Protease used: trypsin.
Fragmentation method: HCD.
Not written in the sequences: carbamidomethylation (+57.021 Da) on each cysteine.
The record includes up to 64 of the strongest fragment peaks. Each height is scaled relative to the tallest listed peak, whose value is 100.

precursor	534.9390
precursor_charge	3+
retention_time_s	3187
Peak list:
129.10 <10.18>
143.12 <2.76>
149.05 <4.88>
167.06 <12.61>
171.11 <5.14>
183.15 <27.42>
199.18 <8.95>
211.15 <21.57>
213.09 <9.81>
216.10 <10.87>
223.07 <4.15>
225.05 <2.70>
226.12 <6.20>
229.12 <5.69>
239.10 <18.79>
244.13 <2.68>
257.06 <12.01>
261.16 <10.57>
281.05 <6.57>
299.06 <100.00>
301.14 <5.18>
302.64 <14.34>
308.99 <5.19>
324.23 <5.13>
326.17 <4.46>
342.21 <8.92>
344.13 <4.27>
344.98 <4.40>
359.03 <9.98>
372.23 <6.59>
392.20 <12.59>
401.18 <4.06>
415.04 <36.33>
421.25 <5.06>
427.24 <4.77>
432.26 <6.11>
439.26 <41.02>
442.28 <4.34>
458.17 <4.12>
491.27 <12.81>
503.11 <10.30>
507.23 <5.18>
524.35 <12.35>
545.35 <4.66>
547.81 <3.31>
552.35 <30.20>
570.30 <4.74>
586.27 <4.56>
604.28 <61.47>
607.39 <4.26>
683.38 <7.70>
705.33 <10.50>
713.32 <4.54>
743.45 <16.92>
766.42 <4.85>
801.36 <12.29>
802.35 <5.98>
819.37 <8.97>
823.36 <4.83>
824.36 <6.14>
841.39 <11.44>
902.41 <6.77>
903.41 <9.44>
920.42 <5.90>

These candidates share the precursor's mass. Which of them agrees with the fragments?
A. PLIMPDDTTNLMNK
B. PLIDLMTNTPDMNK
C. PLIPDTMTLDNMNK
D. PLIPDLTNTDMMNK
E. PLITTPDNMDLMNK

B.

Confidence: 0.99
Fragment ions: 129.10 [y1-H2O], 183.15 [a2], 211.15 [b2], 213.09 [internal PD], 216.10 [internal TN], 229.12 [internal ID], 244.13 [y2-NH3], 261.16 [y2], 302.64 [y5^2], 324.23 [b3], 342.21 [internal LID], 344.13 [internal PDM], 392.20 [y3], 401.18 [y7-H2O^2], 421.25 [b4-H2O], 439.26 [b4], 458.17 [internal PDMN], 507.23 [y4], 524.35 [a5], 552.35 [b5], 586.27 [y5-H2O], 604.28 [y5], 683.38 [b6], 705.33 [y6], 766.42 [b7-H2O], 801.36 [y7-H2O], 802.35 [y7-NH3], 819.37 [y7], 902.41 [y8-H2O], 920.42 [y8]